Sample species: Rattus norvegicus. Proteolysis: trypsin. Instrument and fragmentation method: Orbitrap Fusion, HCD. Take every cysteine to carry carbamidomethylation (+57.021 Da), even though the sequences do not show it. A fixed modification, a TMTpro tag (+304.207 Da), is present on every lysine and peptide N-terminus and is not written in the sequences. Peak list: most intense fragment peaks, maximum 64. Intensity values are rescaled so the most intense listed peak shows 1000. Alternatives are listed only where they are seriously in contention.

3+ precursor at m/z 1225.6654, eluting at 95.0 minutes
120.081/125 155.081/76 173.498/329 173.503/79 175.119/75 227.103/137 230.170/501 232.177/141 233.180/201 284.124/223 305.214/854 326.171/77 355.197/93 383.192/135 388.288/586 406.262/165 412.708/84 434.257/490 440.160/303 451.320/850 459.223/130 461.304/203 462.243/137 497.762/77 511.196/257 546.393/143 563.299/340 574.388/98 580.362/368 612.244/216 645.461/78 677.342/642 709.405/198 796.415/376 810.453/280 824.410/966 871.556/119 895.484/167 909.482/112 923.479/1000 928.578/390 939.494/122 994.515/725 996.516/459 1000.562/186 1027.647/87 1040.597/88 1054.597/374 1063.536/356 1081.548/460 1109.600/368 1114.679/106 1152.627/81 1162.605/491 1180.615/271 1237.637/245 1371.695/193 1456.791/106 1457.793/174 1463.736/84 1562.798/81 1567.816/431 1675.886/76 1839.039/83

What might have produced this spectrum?
1. EENFVASVGPEVIKPVFDLGETEEK | 0.99

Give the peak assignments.
- 120.081: imm. F
- 155.081: internal-GP
- 227.103: internal-PE
- 284.124: internal-GPE
- 305.214: cleaved tag
- 326.171: internal-PEV
- 383.192: internal-VGPE
- 406.262: a1
- 434.257: b1
- 451.320: y1
- 459.223: internal-PVFD
- 546.393: internal-IK
- 563.299: b2
- 580.362: y2
- 645.461: internal-VIK
- 677.342: b3
- 709.405: y3
- 796.415: a4
- 810.453: y4
- 824.410: b4
- 871.556: internal-PEVIK
- 895.484: a5
- 923.479: b5
- 939.494: y5
- 994.515: b6
- 996.516: y6
- 1000.562: y12^2
- 1054.597: b14^2
- 1063.536: b7-H2O
- 1081.548: b7
- 1109.600: y7
- 1152.627: a8
- 1162.605: b8-H2O
- 1180.615: b8
- 1237.637: b9
- 1371.695: y9
- 1463.736: b11
- 1562.798: b12
- 1567.816: y11
- 1675.886: b13

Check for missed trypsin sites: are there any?
No site was missed.